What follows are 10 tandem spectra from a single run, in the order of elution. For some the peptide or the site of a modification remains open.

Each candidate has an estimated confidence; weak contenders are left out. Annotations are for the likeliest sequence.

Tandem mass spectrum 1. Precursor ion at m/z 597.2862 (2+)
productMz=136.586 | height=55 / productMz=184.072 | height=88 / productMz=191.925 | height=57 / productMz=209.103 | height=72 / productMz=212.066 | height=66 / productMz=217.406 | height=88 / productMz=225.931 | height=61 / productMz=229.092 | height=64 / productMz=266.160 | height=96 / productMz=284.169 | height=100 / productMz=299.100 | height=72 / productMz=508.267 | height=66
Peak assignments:
284.169 y(2)
508.267 y(4)
229.092 b(2)
266.160 y(2)-18
212.066 b(2)-17
299.100 b(3)-17
Sequences that fit:
  NNSEQLSHHK 90%
Monoisotopic mass: 1192.5585 Da
Explained intensity: 53%

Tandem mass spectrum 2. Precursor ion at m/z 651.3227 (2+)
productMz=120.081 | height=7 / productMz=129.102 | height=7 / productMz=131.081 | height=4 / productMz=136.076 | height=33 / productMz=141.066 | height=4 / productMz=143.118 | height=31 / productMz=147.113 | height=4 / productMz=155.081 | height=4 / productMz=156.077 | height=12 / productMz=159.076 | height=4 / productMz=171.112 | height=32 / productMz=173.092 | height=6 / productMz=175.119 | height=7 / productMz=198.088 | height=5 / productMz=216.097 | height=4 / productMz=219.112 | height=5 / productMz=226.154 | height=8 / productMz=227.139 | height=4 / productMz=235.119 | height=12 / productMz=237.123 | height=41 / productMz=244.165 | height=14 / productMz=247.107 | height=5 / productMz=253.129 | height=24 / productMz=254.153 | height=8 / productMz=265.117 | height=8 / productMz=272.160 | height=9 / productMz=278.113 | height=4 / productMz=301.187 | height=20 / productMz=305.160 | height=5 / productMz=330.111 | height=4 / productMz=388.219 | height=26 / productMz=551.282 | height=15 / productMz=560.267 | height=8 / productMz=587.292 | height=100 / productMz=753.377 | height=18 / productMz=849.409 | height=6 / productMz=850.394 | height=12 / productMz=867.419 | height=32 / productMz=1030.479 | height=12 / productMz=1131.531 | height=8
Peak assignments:
147.113 y(1)
244.165 y(2)
301.187 y(3)
388.219 y(4)
551.282 y(5)
753.377 y(7)
867.419 y(8)
1030.479 y(9)
1131.531 y(10)
171.112 b(2)
272.160 b(3)
129.102 y(1)-18
226.154 y(2)-18
227.139 y(2)-17
849.409 y(8)-18
850.394 y(8)-17
254.153 b(3)-18
143.118 a(2)
155.081 int. GP
173.092 int. AT
198.088 int. NT-18
216.097 int. NT
237.123 int. TY-28
247.107 int. TY-18
265.117 int. TY
278.113 int. YN
136.076 imm. Y
Sequences that fit:
  VATYNTTYSGPK 99%
Monoisotopic mass: 1300.6299 Da
Explained intensity: 66%

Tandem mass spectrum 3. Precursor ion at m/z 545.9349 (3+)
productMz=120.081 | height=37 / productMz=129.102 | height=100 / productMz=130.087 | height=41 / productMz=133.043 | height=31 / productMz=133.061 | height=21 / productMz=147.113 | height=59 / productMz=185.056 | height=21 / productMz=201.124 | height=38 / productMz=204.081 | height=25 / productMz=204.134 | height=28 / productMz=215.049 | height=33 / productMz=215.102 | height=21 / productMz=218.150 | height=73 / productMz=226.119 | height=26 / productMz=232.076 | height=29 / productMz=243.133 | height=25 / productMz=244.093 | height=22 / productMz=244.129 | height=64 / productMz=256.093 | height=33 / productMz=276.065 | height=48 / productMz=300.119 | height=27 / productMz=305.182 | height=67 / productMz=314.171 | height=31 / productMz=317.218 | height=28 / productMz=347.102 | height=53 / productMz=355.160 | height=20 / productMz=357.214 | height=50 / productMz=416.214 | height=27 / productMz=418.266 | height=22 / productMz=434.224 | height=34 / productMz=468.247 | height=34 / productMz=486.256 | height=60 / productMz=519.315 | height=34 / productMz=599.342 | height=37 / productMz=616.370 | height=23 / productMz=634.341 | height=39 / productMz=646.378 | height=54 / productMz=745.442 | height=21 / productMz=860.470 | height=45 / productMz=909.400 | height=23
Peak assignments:
147.113 y(1)
218.150 y(2)
317.218 y(3)
418.266 y(4)
519.315 y(5)
634.341 y(6)
909.400 y(8)
244.129 b(2)
357.214 b(3)
486.256 b(4)
599.342 b(5)
129.102 y(1)-18
130.087 y(1)-17
201.124 y(2)-17
226.119 b(2)-18
468.247 b(4)-18
243.133 int. IE
244.093 int. QD
276.065 int. DC[Carbamidomethyl]
133.043 imm. C(cam)
Sequences that fit:
  KDIELQDC[Carbamidomethyl]DTTVAK 99%
Monoisotopic mass: 1634.7822 Da
Explained intensity: 57%
Probable co-eluting peptide: AC[Carbamidomethyl]DVVLETGK, 2+, precursor 546.27. Ions: y(2) 204.134, b(2) 232.076, y(3) 305.182, b(3) 347.102, y(4) 434.224, y(6) 646.378, y(7) 745.442, y(8) 860.470

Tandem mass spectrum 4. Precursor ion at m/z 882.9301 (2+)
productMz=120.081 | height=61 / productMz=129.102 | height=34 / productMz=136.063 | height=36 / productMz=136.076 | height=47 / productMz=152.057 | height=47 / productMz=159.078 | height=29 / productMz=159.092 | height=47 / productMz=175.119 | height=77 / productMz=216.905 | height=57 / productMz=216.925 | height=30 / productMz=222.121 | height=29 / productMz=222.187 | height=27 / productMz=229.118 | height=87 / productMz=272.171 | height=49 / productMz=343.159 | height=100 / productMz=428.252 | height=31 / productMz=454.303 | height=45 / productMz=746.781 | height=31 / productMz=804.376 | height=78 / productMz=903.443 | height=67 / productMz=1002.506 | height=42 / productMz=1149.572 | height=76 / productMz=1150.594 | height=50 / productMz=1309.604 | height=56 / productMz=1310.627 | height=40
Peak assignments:
175.119 y(1)
804.376 y(6)
903.443 y(7)
1002.506 y(8)
1149.572 y(9)
1309.604 y(10)
229.118 b(2)
343.159 b(3)
120.081 imm. F
Sequences that fit:
  LDNLC[Carbamidomethyl]FVVNC[Carbamidomethyl]NLQR 99%
Monoisotopic mass: 1763.8447 Da
Explained intensity: 51%

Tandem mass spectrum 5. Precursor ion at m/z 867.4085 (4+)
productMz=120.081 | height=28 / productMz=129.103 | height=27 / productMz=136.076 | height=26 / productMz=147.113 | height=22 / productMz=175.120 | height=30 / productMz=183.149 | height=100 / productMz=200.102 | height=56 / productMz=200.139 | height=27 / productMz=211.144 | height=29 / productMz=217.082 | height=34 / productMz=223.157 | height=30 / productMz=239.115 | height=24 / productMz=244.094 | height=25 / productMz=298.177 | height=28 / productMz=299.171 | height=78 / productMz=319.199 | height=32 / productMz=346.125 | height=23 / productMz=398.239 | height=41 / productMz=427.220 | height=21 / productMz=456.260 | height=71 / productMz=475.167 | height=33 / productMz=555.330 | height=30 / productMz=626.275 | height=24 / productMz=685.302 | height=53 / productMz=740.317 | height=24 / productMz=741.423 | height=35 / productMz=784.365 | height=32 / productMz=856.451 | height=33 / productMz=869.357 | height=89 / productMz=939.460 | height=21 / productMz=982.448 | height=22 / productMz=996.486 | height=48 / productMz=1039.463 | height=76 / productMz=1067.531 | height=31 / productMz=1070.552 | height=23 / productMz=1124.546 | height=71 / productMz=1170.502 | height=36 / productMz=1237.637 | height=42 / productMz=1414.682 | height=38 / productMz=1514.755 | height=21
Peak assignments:
147.113 y(1)
319.199 y(3)
456.260 y(4)
555.330 y(5)
741.423 y(7)
856.451 y(8)
1070.552 y(10)
1414.682 y(13)
626.275 b(5)
740.317 b(6)
869.357 b(7)
982.448 b(8)
1039.463 b(9)
1170.502 b(10)
129.103 y(1)-18
200.139 y(2)-18
223.157 a(2)
298.177 int. PIS
346.125 int. SEE
427.220 int. PISE
475.167 int. SEEE
685.302 int. PISEEE
Sequences that fit:
  HISC[Carbamidomethyl]QNEIGMVPISEEEVTQDDVDSVVHTAK 90%
Monoisotopic mass: 3465.6028 Da
Explained intensity: 52%
Probable co-eluting peptide: AQVVVLGAGPAGYSAAFR, 2+, precursor 867.47. Ions: y(1) 175.120, b(2) 200.102, b(3) 299.171, b(4) 398.239, y(10) 996.486, y(11) 1067.531, y(12) 1124.546, y(13) 1237.637

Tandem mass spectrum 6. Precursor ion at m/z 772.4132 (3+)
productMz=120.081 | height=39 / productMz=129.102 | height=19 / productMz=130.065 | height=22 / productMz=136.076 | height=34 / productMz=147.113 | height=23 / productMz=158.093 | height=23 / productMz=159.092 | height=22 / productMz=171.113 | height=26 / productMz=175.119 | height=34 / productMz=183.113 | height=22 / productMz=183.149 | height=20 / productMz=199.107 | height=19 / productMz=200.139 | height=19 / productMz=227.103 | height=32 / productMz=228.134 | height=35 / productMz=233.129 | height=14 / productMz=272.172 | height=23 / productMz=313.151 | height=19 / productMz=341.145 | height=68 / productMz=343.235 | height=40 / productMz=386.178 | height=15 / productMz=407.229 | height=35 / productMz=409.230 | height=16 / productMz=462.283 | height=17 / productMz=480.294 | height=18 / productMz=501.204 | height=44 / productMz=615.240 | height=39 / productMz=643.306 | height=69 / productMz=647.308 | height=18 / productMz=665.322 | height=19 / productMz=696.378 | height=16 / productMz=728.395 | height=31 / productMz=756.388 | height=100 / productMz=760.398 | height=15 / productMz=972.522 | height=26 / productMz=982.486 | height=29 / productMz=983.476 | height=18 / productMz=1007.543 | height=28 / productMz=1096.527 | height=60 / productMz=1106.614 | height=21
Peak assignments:
147.113 y(1)
343.235 y(3)
480.294 y(4)
1007.543 y(9)
1106.614 y(10)
643.306 b(5)
756.388 b(6)
982.486 b(8)
1096.527 b(9)
129.102 y(1)-18
462.283 y(4)-18
313.151 b(5)-18^2
728.395 a(6)
341.145 int. PEN
Sequences that fit:
  RDLEEIPENIVADLDIHPVK 90%
Monoisotopic mass: 2314.2169 Da
Explained intensity: 46%

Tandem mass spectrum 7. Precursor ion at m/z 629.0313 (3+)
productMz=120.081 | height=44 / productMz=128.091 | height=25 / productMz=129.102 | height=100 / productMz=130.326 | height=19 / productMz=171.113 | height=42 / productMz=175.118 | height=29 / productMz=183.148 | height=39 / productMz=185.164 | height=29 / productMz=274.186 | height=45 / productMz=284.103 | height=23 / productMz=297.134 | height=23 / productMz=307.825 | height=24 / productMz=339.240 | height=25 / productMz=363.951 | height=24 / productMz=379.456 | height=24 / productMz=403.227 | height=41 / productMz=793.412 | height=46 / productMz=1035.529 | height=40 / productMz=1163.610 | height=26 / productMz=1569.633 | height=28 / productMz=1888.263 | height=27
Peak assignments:
175.118 y(1)
274.186 y(2)
403.227 y(3)
793.412 y(6)
1035.529 y(8)
171.113 b(2)
120.081 imm. F
Sequences that fit:
  LGLVEPLKELFKDEVR 90%
Monoisotopic mass: 1884.0720 Da
Explained intensity: 39%

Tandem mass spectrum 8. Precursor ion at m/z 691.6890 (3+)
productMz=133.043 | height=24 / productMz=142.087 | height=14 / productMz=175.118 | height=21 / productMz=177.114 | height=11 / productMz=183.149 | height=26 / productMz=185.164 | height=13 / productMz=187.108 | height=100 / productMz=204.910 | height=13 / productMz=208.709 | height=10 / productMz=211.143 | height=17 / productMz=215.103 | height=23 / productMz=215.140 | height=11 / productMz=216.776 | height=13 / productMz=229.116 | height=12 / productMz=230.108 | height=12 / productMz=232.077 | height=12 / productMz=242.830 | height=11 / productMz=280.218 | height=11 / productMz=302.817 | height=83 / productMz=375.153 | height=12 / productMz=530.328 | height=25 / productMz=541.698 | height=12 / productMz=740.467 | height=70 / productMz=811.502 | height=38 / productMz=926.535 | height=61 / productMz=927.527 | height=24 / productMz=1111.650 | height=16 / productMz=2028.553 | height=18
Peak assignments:
175.118 y(1)
530.328 y(4)
740.467 y(6)
811.502 y(7)
926.535 y(8)
215.103 b(2)
187.108 a(2)
183.149 int. PI-28
211.143 int. PI
215.140 int. TL
229.116 int. ID
232.077 int. C[Carbamidomethyl]A
375.153 int. TTGD
133.043 imm. C(cam)
Sequences that fit:
  DVTTGDTLC[Carbamidomethyl]AIDAPIILER 90%
Monoisotopic mass: 2072.0460 Da
Explained intensity: 63%

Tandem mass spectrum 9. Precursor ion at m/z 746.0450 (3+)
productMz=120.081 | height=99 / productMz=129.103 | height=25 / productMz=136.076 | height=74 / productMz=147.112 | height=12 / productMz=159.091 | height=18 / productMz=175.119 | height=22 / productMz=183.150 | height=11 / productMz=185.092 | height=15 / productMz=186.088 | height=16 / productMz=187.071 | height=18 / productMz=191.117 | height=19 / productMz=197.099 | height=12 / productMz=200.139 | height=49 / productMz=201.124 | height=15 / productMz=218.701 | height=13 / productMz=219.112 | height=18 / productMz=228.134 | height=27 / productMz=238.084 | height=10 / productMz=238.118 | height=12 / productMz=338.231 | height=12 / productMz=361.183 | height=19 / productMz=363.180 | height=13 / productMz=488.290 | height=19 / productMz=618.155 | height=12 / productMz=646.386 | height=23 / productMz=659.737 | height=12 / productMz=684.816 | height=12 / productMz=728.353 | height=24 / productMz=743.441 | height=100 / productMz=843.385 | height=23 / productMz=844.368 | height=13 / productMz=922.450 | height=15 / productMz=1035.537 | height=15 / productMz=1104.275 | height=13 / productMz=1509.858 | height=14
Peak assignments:
175.119 y(1)
646.386 y(6)
743.441 y(7)
228.134 b(2)
200.139 a(2)
185.092 int. PS
186.088 int. NA
187.071 int. AD
201.124 int. LS
120.081 imm. F
136.076 imm. Y
Sequences that fit:
  NILNADFIADDYQPSAILSR 60%

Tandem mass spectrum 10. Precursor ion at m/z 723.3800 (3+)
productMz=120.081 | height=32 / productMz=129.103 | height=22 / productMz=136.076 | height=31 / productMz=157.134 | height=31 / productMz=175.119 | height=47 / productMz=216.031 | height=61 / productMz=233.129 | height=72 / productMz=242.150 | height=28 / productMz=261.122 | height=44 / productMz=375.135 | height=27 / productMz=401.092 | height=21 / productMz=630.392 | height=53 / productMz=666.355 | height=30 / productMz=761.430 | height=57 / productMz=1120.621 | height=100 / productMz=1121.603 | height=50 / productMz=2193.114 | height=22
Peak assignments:
175.119 y(1)
630.392 y(6)
761.430 y(7)
1120.621 y(10)
375.135 b(3)
233.129 int. PY-28
242.150 int. LQ
261.122 int. PY
120.081 imm. F
136.076 imm. Y
Sequences that fit:
  MENTFALQIPYVMGIIATR 90%
Monoisotopic mass: 2167.1170 Da
Explained intensity: 67%

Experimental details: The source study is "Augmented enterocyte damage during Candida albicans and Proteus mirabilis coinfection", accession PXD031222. Species listed for the study: Candida albicans and Proteus mirabilis HI4320. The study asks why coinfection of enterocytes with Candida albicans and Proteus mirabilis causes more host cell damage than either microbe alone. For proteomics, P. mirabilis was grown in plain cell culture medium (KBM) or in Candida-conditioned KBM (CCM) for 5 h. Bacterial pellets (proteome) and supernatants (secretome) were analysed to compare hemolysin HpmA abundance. Conditions of this sample: strain: HI4320; medium: KBM cell culture medium; treatment: none (unconditioned medium); time: 5 h. Proteins were proteolysed with trypsin. For these measurements the instrument was Q Exactive HF.